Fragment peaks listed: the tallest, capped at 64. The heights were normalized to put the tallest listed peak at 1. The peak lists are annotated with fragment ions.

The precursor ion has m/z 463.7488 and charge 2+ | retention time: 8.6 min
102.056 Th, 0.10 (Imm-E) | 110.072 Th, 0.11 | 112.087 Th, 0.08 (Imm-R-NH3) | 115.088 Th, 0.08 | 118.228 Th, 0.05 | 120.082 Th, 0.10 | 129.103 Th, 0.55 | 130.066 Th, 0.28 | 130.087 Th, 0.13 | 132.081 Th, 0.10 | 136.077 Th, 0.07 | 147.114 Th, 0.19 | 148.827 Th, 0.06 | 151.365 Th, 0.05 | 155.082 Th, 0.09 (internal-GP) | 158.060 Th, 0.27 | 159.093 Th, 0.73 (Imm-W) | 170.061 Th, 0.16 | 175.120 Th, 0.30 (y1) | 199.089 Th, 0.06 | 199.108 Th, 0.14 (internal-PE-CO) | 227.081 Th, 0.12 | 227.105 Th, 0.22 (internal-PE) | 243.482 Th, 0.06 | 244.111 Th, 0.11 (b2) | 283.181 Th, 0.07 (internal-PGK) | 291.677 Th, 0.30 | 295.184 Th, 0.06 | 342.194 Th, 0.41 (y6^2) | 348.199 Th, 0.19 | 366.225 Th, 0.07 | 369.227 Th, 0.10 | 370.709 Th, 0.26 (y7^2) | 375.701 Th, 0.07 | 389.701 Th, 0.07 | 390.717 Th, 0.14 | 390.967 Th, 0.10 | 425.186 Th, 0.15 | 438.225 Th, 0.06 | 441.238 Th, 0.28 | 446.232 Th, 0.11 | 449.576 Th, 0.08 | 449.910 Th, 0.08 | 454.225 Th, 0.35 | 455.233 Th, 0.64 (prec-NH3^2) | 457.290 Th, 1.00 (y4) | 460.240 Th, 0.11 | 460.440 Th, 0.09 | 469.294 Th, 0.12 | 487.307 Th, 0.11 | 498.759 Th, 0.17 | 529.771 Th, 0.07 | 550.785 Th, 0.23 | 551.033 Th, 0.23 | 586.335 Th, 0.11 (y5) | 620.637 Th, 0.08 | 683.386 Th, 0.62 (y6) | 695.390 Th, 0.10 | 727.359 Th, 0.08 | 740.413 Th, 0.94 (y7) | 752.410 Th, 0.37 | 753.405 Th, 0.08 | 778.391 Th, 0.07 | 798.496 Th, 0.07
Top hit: WGPEPGKR
P(correct): 98%
Molecular formula: C42H63N13O11
Monoisotopic mass: 925.4770 Da
Cleavages seen: 5 of 7
Protein match: Predicted metal-binding protein (DUF2103) (DEACI_1822, A0A8S0W7V3)
Taxon: Acididesulfobacillus acetoxydans
Measured neutral mass: 925.483 Da

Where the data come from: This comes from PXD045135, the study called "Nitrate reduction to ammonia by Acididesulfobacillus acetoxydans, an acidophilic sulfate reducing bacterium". The sample was prepared from Acididesulfobacillus acetoxydans. Conditions of this sample: strain: DSM 29876; material: cells; medium: anoxic basal medium with glycerol and yeast extract; time: mid-exponential phase; treatment: sulfate as electron acceptor (20 mM sulfate). Proteolysis was carried out with trypsin. MS instrument: Orbitrap Exploris 480 | fragmentation: HCD.